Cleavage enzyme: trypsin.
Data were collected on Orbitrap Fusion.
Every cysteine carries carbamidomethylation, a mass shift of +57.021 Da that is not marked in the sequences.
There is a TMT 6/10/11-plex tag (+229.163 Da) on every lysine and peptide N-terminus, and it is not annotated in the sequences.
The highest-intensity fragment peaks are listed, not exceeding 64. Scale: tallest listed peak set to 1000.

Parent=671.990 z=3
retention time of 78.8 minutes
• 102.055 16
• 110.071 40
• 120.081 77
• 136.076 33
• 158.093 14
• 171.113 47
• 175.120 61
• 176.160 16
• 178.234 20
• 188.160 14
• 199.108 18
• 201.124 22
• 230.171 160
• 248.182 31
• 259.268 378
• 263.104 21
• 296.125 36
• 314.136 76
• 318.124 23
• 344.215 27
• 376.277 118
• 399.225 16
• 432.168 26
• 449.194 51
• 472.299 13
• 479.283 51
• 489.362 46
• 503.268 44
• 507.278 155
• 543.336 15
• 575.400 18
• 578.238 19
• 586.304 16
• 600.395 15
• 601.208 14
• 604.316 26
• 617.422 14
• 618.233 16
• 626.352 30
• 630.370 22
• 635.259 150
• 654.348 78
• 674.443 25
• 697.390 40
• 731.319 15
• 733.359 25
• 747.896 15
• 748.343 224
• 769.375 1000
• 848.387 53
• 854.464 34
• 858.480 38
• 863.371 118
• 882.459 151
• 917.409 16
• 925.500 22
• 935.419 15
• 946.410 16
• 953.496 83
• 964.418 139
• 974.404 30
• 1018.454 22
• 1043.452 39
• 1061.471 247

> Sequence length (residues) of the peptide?
16 residues long.

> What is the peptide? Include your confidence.
GGYFDLAPTDLGENCR [almost certain]

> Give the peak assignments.
ion	m/z
immonium E	102.055
immonium F	120.081
immonium Y	136.076
y1-NH3	158.093
internal-LG	171.113
y1	175.120
internal-PT	199.108
cleaved tag	230.171
internal-FD	263.104
internal-PTD-H2O	296.125
internal-PTD	314.136
y2-NH3	318.124
b2	344.215
y3-NH3	432.168
y3	449.194
a3	479.283
b3	507.278
y4	578.238
y5-NH3	618.233
a4	626.352
y5	635.259
b4	654.348
y6-NH3	731.319
y6	748.343
b5	769.375
a6	854.464
y7	863.371
b6	882.459
a7	925.500
y8-H2O	946.410
b7	953.496
y8	964.418
y9-H2O	1043.452
y9	1061.471

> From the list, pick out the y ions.
y1, y3, y4, y5, y6, y7, y8 and y9.

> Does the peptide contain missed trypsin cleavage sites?
It has none.

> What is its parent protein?
Glutamine synthetase (glnA, P12425), residues 154 to 169.